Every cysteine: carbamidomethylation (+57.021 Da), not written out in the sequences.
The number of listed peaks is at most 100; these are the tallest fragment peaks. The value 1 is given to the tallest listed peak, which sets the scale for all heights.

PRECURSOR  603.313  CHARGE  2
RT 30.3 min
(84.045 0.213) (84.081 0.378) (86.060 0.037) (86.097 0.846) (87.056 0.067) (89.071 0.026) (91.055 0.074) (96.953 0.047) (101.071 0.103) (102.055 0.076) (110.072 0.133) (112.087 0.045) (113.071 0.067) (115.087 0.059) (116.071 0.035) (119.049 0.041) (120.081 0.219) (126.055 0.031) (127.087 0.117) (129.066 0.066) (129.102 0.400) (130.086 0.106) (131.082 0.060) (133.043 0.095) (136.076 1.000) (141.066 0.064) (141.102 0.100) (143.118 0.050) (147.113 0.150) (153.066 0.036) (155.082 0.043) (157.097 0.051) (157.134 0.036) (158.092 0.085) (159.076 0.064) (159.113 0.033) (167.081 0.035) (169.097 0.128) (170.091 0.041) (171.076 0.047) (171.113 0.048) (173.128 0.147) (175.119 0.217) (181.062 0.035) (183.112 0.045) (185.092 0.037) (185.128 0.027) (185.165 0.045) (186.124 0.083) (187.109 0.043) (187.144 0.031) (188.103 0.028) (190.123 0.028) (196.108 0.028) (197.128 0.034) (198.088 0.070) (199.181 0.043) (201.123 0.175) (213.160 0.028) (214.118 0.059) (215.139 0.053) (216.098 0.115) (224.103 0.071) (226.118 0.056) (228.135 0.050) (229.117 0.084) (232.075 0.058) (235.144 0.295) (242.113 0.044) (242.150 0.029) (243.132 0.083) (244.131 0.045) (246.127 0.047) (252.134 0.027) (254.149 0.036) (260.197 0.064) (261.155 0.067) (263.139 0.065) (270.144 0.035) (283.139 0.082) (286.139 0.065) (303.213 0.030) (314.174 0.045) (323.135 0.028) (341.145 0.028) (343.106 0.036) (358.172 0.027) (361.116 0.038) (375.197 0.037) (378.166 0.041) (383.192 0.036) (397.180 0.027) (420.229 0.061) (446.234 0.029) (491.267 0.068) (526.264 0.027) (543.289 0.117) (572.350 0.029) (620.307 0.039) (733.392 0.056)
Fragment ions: 147.11 y(1) +K, 260.20 y(2) +L, 420.23 y(3) +C, 491.27 y(4) +A, 620.31 y(5) +E, 733.39 y(6) +L, 159.08 b(2) +GT, 129.10 y(1)-H2O, 130.09 y(1)-NH3, 141.07 b(2)-H2O, 242.11 b(3)-H2O, 131.08 a(2), 84.05 immonium E-H2O, 84.08 immonium K-NH3, 86.10 immonium L/I, 87.06 immonium N, 102.06 immonium E, 133.04 immonium C(cam)
Peptide: GTTNVLEACLK (confidence 90%)
Calculated monoisotopic mass: 1204.6122 Da
Backbone bonds with an ion: 7 of 10
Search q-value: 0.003

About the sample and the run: Proteolytic enzyme: trypsin. How were the ions fragmented? By HCD.